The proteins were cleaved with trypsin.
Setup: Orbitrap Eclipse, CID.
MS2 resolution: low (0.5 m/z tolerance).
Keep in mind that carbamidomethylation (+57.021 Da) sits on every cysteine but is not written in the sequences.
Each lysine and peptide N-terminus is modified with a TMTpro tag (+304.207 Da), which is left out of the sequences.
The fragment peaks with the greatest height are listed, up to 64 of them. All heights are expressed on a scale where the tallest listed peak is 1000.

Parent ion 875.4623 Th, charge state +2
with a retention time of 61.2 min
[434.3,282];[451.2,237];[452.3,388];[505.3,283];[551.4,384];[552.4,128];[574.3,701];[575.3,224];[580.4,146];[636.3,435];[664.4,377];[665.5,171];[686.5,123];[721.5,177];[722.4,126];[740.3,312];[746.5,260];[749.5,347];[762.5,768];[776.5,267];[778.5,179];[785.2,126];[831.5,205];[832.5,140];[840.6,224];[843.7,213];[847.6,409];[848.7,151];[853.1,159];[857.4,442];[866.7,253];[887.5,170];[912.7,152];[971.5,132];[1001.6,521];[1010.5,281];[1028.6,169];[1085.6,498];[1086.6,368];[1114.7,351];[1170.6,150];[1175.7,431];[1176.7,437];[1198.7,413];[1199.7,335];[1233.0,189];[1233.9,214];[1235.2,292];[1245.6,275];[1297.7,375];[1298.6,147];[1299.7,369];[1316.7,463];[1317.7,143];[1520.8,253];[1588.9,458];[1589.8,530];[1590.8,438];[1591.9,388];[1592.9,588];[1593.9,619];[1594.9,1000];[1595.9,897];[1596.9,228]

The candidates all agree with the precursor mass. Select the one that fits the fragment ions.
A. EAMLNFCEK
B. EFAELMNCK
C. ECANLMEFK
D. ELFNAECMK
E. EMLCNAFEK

Option A, EAMLNFCEK. Matching b and y ions: 15 for A, 4 for B, 7 for C, 4 for D and 7 for E.

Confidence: 0.99
Annotated peaks:
* 434.3 = b1
* 451.2 = y1
* 505.3 = b2
* 580.4 = y2
* 636.3 = b3
* 721.5 = a4
* 740.3 = y3
* 749.5 = b4
* 866.7 = parent-H2O^2+
* 887.5 = y4
* 1001.6 = y5
* 1010.5 = b6
* 1114.7 = y6
* 1170.6 = b7
* 1245.6 = y7
* 1299.7 = b8
* 1316.7 = y8
* 1317.7 = y8 isotope